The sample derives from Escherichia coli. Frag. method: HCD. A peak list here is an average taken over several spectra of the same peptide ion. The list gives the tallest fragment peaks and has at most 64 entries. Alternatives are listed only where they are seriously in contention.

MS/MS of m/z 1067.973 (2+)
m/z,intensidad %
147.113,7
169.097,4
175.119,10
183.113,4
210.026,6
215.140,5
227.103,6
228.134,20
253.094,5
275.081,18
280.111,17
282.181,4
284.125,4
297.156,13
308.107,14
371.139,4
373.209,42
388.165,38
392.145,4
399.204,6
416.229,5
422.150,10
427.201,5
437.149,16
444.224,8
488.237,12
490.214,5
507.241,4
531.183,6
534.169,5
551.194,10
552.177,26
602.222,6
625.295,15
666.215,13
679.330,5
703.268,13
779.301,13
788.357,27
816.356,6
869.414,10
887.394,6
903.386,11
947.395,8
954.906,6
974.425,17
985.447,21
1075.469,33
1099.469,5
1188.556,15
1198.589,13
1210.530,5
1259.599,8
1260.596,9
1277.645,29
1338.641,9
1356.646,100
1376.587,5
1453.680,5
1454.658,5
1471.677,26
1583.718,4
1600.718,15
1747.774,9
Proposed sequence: INC[Carbamidomethyl]FEDPALTADYHDPEK
Confidence: high, 99%
Modified residues: carbamidomethylation on C3 | Molecular formula: C93H135N23O33S | Explained intensity: 73% | Order not shown by the fragments: I1-N2, P16-E17
Peak labels:
mz,ion
147.113,y1+
169.097,int(PA)
215.140,int(LT)
227.103,int(PE)
228.134,b2+
253.094,int(HD)
275.081,int(NC[Carbamidomethyl])
280.111,int(C[Carbamidomethyl]F-CO)
282.181,int(PAL)
284.125,int(DPA)
308.107,int(C[Carbamidomethyl]F)
371.139,b3-NH3+
373.209,y3+
388.165,b3+
392.145,int(FED)
422.150,int(NC[Carbamidomethyl]F)
437.149,int(C[Carbamidomethyl]FE)
488.237,y4+
531.183,int(DYHD)
551.194,int(NC[Carbamidomethyl]FE)
552.177,int(C[Carbamidomethyl]FED)
625.295,y5+
779.301,b6+
788.357,y6+
903.386,y7+
947.395,b8+
974.425,y8+
1075.469,y9+
1188.556,y10+
1259.599,y11+
1260.596,y11+ M+1
1338.641,y12-H2O+
1356.646,y12+
1454.658,y13-NH3+
1471.677,y13+
1600.718,y14+
1747.774,y15+